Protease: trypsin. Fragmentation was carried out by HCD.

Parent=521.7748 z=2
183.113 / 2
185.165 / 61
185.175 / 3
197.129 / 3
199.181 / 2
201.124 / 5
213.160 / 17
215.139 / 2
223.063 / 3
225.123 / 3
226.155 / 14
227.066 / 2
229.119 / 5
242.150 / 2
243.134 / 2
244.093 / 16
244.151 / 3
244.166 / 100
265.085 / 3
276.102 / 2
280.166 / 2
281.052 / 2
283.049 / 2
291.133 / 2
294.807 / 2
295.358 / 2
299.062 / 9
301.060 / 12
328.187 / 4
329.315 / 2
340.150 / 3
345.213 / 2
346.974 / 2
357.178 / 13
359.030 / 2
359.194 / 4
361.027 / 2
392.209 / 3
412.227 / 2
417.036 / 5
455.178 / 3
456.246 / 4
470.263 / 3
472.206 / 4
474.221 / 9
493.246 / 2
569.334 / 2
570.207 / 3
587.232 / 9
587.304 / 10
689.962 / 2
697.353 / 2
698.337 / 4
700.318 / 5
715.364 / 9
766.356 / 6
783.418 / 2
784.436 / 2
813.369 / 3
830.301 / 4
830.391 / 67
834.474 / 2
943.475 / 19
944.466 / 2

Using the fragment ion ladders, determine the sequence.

For the precursor at m/z 521.7748 in charge state 2+, the neutral mass is 1041.535 Da.

y ions in order from the C-terminus, measured from water plus a proton (19.018):
y2 244.166: +225.148 = a gap that fits K + P (order open)
y3 359.194: +115.028 = D
y4 474.221: +115.027 = D
y5 587.304: +113.083 = L/I
y6 715.364: +128.060 = Q
y7 830.391: +115.027 = D
y8 943.475: +113.084 = L/I
Last y ion to whole peptide (MH+): 99.07 = V

In the b series, reading runs from the N-terminus and begins at a proton (1.007):
b2 213.160: +212.153 = a gap that fits L/I + V (order open)
b3 328.187: +115.027 = D
b4 456.246: +128.059 = Q
b5 569.334: +113.088 = L/I

The steps fix VLDQLDD[gap 225.148], where a mass stands for residues that they leave open. I and L are not distinguished.

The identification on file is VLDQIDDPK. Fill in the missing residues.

225.148 Da is PK, whose residues add up to 225.148.
Peptide mass: 1041.534 Da (calculated).

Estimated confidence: 0.99
Peak annotations: y2 at 244.166, y7 at 830.391, a2 at 185.165, y8 at 943.475, b2 at 213.160, internal-DQ at 244.093, y2-H2O at 226.155, internal-LDQ at 357.178, y5 at 587.304, y6 at 715.364, y4 at 474.221, internal-LD at 229.119, internal-LD-CO at 201.124, b4 at 456.246, y6-NH3 at 698.337, b3 at 328.187, y3 at 359.194, internal-DQID at 472.206, y7-NH3 at 813.369, internal-LDQI at 470.263, y6-H2O at 697.353, internal-QI at 242.150, b5 at 569.334